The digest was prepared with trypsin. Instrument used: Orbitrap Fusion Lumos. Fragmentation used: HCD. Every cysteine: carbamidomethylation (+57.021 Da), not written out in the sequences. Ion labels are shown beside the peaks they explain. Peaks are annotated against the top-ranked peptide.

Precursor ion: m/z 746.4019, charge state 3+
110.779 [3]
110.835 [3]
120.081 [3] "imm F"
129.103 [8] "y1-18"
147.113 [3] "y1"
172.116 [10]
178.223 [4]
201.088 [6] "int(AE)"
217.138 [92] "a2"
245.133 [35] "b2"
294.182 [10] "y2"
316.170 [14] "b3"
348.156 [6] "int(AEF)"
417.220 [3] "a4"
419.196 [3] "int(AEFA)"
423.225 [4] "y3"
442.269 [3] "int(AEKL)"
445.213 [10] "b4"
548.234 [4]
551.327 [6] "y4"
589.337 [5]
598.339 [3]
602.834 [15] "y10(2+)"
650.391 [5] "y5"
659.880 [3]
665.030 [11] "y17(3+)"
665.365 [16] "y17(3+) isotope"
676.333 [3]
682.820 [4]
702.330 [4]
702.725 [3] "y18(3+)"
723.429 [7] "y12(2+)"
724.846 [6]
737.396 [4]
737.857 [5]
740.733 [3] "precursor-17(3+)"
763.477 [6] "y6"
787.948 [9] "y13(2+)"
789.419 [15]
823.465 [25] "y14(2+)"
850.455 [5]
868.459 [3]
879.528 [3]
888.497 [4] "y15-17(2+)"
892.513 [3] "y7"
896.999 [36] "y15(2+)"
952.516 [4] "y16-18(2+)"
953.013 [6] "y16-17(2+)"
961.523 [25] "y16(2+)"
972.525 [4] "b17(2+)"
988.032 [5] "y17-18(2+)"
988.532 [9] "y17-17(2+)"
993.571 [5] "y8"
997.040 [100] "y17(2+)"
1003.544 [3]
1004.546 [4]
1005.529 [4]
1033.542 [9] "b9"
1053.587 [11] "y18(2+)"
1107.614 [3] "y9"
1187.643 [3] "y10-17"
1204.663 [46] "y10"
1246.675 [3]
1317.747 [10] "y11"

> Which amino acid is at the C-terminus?
Lysine, symbol K.

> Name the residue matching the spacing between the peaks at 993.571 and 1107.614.
The residue mass of asparagine (N) is 114.043, which matches the gap of 114.043.

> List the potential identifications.
MIAEFAEKLPNTELVKEFK
Estimated confidence: confident, 99%